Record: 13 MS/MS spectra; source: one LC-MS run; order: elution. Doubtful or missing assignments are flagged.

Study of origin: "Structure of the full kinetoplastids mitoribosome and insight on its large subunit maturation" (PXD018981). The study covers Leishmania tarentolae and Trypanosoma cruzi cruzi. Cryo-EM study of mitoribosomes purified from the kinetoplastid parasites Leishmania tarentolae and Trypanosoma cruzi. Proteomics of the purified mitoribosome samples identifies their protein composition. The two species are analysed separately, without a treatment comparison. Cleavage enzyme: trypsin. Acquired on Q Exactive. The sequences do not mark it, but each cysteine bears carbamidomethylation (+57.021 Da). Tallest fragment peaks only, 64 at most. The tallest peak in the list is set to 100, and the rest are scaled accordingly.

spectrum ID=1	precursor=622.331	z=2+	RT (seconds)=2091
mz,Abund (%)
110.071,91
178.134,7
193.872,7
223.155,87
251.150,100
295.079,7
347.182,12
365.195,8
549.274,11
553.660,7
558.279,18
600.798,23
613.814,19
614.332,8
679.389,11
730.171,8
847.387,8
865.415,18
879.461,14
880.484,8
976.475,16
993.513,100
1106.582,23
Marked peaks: 251.150 b2, 993.513 y8, 110.071 imm H, 223.155 a2, 1106.582 y9, 613.814 precursor-NH3(2+), 976.475 y8-NH3, 879.461 y7, 347.182 b3-H2O, 549.274 b9(2+), 679.389 y5, 365.195 b3
Possible sequences: {"HLNAEYVNRK": "firm, 99%"}
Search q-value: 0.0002
Observed mass: 1242.647 Da

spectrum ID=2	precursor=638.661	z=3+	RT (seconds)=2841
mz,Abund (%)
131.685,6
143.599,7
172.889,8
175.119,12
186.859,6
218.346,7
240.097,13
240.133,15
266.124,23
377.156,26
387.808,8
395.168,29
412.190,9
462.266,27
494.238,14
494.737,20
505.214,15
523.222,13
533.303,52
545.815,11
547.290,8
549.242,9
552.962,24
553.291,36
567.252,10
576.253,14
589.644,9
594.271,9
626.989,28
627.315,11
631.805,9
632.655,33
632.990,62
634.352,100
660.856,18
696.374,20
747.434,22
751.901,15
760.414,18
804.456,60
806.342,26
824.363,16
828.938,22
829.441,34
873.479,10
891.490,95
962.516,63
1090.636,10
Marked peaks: 634.352 y6, 891.490 y9, 962.516 y10, 632.990 precursor-NH3(3+), 804.456 y8, 533.303 y5, 829.441 y16(2+) 13C, 632.655 precursor-H2O(3+), 395.168 b3, 462.266 y4, 806.342 b7-H2O, 377.156 b3-H2O, 552.962 y16(3+), 266.124 int. QH, 828.938 y16(2+), 747.434 y7, 696.374 y14(2+), 660.856 y13(2+), 760.414 y15(2+), 824.363 b7, 751.901 y15-NH3(2+), 505.214 b4-H2O, 576.253 b5-H2O, 523.222 b4, 240.097 b2-H2O, 175.119 y1, 545.815 y11(2+), 873.479 y9-H2O, 1090.636 y11, 594.271 b5, 631.805 b12-H2O(2+)
Possible sequences: {"EQHQATEKASGLTATVSR": "firm, 99%"}
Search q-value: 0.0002
Observed mass: 1912.961 Da

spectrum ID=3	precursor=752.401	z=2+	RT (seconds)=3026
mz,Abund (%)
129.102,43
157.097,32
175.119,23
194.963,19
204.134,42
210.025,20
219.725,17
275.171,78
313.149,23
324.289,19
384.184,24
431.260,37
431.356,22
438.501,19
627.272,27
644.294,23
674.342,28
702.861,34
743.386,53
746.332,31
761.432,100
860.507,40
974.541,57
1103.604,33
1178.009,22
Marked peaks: 761.432 y8, 275.171 y3, 974.541 y10, 743.386 precursor-H2O(2+), 129.102 a2, 204.134 y2, 860.507 y9, 431.260 y5, 702.861 y15(2+), 157.097 b2, 627.272 b7-NH3, 384.184 b5-H2O, 313.149 b4-H2O, 644.294 b7
Possible sequences: {"VGSSAQNVAMKGVAGK": "firm, 99%"}
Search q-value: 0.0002
Observed mass: 1502.787 Da

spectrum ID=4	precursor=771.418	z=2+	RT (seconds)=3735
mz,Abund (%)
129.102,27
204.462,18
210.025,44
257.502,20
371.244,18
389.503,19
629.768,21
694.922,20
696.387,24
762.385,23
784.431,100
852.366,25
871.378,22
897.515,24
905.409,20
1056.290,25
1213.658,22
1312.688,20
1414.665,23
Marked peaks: 784.431 y7, 897.515 y8, 1312.688 y12
Possible sequences: {"KTQSEALPSPSLQR": "tentative, 60%", "another sequence or form": "tentative, 40%"}
Observed mass: 1540.821 Da

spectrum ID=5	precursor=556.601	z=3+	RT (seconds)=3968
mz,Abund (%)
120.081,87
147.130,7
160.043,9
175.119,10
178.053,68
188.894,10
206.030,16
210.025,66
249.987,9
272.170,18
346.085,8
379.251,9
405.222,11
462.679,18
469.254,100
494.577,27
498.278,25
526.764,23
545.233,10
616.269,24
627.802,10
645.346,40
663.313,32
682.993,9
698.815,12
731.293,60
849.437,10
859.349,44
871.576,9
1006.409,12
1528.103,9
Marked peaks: 469.254 y8(2+), 120.081 imm F, 731.293 b7, 859.349 b9, 645.346 y5-NH3, 663.313 y12(2+), 494.577 y13(3+), 498.278 y4-NH3, 616.269 b6, 526.764 y9(2+), 272.170 y2, 698.815 b13(2+), 1006.409 b10, 405.222 y6(2+), 849.437 y7-NH3, 627.802 y11(2+), 175.119 y1
Possible sequences: {"ADRASDDAGFFSRPR": "firm, 99%"}
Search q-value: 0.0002
Observed mass: 1666.781 Da

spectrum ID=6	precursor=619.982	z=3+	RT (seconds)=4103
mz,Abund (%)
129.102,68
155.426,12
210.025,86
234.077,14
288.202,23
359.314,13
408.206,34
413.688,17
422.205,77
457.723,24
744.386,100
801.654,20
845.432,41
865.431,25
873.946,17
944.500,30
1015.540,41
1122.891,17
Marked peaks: 744.386 y6, 422.205 b7(2+), 1015.540 y9, 845.432 y7, 944.500 y8, 865.431 y15(2+), 457.723 b8(2+), 288.202 y2, 413.688 b7-NH3(2+)
Possible sequences: {"KYIEDGHAVTPTEELR": "good, 90%"}
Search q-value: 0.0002
Observed mass: 1856.924 Da

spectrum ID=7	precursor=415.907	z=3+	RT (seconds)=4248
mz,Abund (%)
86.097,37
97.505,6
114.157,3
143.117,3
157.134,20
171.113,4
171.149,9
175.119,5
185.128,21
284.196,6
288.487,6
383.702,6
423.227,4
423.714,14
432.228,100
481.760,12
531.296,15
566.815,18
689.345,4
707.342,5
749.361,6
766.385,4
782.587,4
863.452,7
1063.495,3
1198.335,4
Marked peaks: 432.228 y8(2+), 86.097 imm L/I, 185.128 b2, 157.134 a2, 566.815 y11(2+), 531.296 y10(2+), 423.714 y8-NH3(2+), 481.760 y9(2+), 863.452 y8, 383.702 y7(2+), 284.196 b3, 749.361 y7-NH3, 175.119 y1, 423.227 y8-H2O(2+), 171.113 int. AV, 143.117 int. AV-CO
Possible sequences: {"LAVVPGSSFGRR": "firm, 99%"}
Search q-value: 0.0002
Observed mass: 1244.699 Da

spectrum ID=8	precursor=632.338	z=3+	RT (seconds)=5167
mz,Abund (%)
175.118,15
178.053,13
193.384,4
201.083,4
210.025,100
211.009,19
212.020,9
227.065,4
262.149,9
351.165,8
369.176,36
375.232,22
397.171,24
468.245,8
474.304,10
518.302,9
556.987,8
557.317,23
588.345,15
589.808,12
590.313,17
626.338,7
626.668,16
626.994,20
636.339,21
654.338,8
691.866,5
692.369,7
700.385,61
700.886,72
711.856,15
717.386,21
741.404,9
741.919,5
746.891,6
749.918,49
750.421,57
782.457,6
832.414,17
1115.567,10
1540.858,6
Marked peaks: 700.886 y12(2+) 13C, 700.385 y12(2+), 750.421 y13(2+) 13C, 749.918 y13(2+), 369.176 a4, 397.171 b4, 375.232 y3, 636.339 y11(2+), 717.386 y6, 832.414 y7, 590.313 b11(2+) 13C, 626.668 precursor-NH3(3+), 175.118 y1, 588.345 y5, 589.808 b11(2+), 474.304 y4, 1115.567 y10, 262.149 y2, 741.404 y13-NH3(2+), 556.987 y15(3+), 654.338 b12(2+), 626.338 precursor-H2O(3+), 692.369 y12-NH3(2+) 13C, 691.866 y12-NH3(2+), 227.065 b2
Possible sequences: {"[Gln->pyro-Glu]-QDGLVKRPSVDENVISR": "firm, 99%"}
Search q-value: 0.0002
Observed mass: 1893.992 Da

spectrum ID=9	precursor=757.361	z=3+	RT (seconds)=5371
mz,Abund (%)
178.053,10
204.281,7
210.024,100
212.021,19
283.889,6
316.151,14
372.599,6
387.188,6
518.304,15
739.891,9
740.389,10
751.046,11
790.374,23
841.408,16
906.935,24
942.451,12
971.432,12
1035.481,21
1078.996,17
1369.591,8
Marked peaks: 906.935 y16(2+), 1035.481 y19(2+), 1078.996 y20(2+), 841.408 y15(2+), 518.304 y5, 316.151 b3, 942.451 y17(2+), 387.188 b4
Possible sequences: {"LSDAAMEFTRVDSVDDTGGRK": "good, 90%"}
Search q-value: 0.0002
Observed mass: 2269.061 Da

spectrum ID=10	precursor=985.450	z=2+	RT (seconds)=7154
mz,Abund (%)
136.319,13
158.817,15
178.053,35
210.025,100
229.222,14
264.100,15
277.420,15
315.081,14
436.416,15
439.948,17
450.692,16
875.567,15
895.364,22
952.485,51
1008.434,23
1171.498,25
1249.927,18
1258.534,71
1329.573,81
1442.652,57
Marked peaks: 1329.573 y11, 1258.534 y10, 1442.652 y12, 1171.498 y9, 1008.434 y8, 895.364 y7
Possible sequences: {"GAGGPSTLASYLQDTESCR": "good, 90%"}
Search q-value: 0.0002
Observed mass: 1968.885 Da

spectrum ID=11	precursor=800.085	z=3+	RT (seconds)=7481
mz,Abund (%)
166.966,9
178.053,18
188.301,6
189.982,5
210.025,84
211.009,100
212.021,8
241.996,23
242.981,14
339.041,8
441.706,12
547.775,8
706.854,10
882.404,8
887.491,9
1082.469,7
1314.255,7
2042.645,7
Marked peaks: 441.706 b8(2+), 887.491 y8, 882.404 b8
Possible sequences: {"SIGERSDHLVGNFVLQSLSPSR": "tentative, 60%", "another sequence or form": "tentative, 40%"}
Observed mass: 2397.233 Da

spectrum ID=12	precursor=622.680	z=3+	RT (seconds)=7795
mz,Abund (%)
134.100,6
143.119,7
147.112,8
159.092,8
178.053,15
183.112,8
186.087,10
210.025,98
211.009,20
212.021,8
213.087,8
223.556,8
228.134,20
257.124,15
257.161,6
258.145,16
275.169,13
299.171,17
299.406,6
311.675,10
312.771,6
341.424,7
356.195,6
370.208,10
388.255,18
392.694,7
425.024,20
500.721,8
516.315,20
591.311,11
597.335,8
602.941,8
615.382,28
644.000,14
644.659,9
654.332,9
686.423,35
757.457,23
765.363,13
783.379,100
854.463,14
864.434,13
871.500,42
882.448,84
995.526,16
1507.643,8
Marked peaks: 783.379 b6, 882.448 b7, 871.500 y8, 686.423 y6, 615.382 y5, 757.457 y7, 228.134 int. IN, 516.315 y4, 388.255 y3, 299.171 int. INA, 995.526 b8, 258.145 y2-NH3, 257.124 int. NAA, 275.169 y2, 765.363 b6-H2O, 864.434 b7-H2O, 186.087 int. NA, 370.208 int. QIQ, 159.092 imm W, 213.087 int. PD, 147.112 y1, 257.161 y2-H2O, 356.195 int. NAAV
Possible sequences: {"EVRWPDVINAAVQIQK": "firm, 99%"}
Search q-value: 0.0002
Observed mass: 1865.018 Da

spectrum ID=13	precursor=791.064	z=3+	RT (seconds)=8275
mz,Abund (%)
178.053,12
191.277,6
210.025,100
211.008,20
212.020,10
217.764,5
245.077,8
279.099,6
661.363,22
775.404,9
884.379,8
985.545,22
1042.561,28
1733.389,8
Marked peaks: 1042.561 y9, 985.545 y8, 661.363 y5, 775.404 y6, 884.379 b8-NH3
Possible sequences: {"QPAPSAWYDEALGPLNPEFLR": "tentative, 60%", "another sequence or form": "tentative, 40%"}
Observed mass: 2370.170 Da